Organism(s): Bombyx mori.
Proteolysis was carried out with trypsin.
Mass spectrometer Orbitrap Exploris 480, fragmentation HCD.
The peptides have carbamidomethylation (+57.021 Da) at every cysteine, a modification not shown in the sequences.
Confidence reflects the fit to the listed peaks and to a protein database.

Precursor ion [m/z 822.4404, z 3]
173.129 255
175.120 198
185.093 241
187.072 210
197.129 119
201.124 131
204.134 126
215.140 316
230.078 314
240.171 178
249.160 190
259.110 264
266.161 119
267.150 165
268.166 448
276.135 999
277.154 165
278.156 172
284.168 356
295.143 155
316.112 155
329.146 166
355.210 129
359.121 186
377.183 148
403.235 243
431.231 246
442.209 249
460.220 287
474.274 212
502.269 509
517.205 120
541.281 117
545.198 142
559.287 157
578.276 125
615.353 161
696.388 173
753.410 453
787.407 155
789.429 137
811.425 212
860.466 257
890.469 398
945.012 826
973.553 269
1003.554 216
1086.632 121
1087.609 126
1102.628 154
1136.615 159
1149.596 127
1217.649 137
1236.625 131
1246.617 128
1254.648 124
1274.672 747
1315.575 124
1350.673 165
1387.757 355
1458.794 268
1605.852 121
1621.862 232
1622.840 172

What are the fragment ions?
355.210: y3 +AHK | 696.388: y6 +PML | 753.410: y7 +G | 890.469: y8 +H | 1003.554: y9 +I | 1102.628: y10 +V | 1217.649: y11 +D | 1274.672: y12 +G | 1387.757: y13 +I | 1458.794: y14 +A | 1621.862: y15 +Y | 811.425: y15²⁺ | 945.012: y18²⁺ +PGI | 276.135: b2 +FQ | 377.183: b3 +T | 266.161: y2-H2O | 259.110: b2-NH3 | 460.220: b4-H2O | 559.287: b5-H2O | 173.129: internal-TV-CO | 197.129: internal-VP | 201.124: internal-TV | 249.160: internal-IY-CO | 268.166: internal-PGI | 277.154: internal-IY | 431.231: internal-PGIY | 502.269: internal-PGIYA | 615.353: internal-PGIYAI

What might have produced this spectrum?
FQTTVPGIYAIGDVIHGPMLAHK
Posterior probability: 99%

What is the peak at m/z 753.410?
m/z 753.410: y7, the last 7 residues (GPMLAHK), charge 1+.